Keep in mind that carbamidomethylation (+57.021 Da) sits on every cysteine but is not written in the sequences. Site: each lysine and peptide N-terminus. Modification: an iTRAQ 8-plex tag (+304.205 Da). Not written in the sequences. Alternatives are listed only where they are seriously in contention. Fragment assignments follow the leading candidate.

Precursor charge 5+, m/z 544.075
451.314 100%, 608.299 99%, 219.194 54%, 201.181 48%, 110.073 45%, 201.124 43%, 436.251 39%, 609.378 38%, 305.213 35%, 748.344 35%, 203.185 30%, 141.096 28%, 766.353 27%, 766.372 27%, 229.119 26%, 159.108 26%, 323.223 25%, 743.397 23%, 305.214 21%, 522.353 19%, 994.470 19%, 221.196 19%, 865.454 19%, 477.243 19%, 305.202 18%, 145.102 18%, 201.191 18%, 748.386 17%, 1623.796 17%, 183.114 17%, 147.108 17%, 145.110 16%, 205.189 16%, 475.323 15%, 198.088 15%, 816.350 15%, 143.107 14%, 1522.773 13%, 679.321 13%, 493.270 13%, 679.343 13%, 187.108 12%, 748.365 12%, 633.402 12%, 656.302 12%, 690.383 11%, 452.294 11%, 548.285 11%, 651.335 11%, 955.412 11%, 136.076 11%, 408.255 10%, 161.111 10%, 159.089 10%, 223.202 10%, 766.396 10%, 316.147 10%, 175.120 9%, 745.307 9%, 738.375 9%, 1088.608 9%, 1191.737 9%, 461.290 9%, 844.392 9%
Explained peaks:
y3(2+) 305.20
intact tag 305.21
int SVE 316.15
a1 408.26
b1 436.25
y1 451.31
b2 493.27
y2 522.35
b3 608.30
y3 609.38
b4 679.34
a5 738.38
b5-18 748.37
b5 766.37
b6 865.45
b7 994.47
y11 1522.77
y12 1623.80
Sequences that fit:
* MGDASVEVTEENRDAAQSAK | 99%
Elemental formula: C97[13C]14H186N32[15N]2O42S | Monoisotopic mass: 2715.3595 Da | Share of listed intensity explained: 37% | Cleavages seen: 12 of 19 | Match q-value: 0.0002 | Residues whose order the peaks leave open: E10-Q17

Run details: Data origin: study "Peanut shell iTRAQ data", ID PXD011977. Material from Arachis hypogaea was analysed. Sample conditions: run type: fraction series; material: shell; extract: high-pH reversed-phase peptide fraction; itraq channels: mixed treatment conditions. Digestion of the proteins employed trypsin. MS used: TripleTOF 5600.